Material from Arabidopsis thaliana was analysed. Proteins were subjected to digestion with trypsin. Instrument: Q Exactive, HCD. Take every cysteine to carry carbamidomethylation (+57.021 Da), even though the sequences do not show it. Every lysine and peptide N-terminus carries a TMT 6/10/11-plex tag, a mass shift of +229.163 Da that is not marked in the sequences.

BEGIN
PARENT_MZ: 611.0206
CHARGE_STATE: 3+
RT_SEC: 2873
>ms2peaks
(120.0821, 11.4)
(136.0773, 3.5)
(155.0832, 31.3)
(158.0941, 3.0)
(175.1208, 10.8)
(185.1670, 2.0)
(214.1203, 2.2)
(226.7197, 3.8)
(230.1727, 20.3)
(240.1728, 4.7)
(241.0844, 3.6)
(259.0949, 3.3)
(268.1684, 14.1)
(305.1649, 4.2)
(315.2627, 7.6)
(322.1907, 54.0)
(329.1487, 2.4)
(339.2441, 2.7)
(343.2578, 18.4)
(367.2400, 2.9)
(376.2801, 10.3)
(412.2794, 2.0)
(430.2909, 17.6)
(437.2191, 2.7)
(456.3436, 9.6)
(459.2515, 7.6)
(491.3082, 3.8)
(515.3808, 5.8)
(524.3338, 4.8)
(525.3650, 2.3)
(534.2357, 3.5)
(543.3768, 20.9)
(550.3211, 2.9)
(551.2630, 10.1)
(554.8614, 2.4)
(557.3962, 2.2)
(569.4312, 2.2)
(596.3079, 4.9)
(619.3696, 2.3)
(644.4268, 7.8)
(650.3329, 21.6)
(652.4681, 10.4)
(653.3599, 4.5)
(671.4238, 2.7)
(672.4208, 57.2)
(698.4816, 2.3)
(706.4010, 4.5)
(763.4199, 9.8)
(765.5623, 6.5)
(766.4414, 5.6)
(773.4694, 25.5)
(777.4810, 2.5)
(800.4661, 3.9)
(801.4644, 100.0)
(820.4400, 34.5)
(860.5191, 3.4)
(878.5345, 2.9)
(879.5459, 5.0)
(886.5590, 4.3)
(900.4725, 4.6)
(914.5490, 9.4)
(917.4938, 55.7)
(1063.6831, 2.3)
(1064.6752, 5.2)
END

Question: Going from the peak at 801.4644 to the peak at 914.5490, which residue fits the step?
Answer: Subtraction gives 113.0846, which matches the residue mass of leucine or isoleucine (L/I) (113.0841).

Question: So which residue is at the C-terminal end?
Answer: It is arginine (R).

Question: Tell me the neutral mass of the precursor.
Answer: Result 1830.040 Da; calc: (m/z − 1.00728) × 3.

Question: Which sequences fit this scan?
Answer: LSIEEIPGIVNDFR [0.99]

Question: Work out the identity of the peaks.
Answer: immonium F 120.0821, PG internal 155.0832, y1-NH3 158.0941, y1 175.1208, VN internal 214.1203, cleaved tag 230.1727, EE-H2O internal 241.0844, EE internal 259.0949, IPG internal 268.1684, y2-NH3 305.1649, a1 315.2627, y2 322.1907, VND internal 329.1487, b1 343.2578, PGIV internal 367.2400, b2-H2O 412.2794, b2 430.2909, y3 437.2191, y8^2 459.2515, a3 515.3808, b3-H2O 525.3650, y4-NH3 534.2357, b3 543.3768, y4 551.2630, PGIVND internal 596.3079, a4 644.4268, y5 650.3329, b4 672.4208, y6 763.4199, a5 773.4694, b5 801.4644, y7 820.4400, a6 886.5590, y8-NH3 900.4725, b6 914.5490, y8 917.4938

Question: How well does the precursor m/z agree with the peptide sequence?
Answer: Error in ppm: +16.9 (calculated m/z 611.0103).

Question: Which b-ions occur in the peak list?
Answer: b1, b2, b3, b4, b5 and b6.

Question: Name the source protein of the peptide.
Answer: 12-oxophytodienoate reductase 2 (OPR2, Q8GYB8), residues 155 to 168.

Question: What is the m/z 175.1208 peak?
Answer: At m/z 175.1208 the ion is y1, which denotes the last residue (R), charge 1+.